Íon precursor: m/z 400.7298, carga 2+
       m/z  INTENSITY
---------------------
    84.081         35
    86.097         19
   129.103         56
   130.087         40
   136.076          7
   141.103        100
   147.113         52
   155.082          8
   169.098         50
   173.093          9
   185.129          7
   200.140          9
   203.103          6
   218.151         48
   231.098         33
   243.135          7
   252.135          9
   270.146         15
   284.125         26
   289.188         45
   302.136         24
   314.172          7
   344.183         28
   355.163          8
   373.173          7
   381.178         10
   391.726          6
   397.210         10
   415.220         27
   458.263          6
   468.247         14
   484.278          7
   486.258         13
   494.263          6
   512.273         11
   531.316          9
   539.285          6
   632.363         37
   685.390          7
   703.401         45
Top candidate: no confident match

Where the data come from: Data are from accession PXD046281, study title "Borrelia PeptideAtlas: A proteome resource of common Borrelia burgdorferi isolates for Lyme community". The biological material was derived from Borreliella burgdorferi. Sample conditions: run type: fraction series; strain: B31-5A4; extract: total proteome, high pH reversed-phase fractionation; fraction: fraction 12.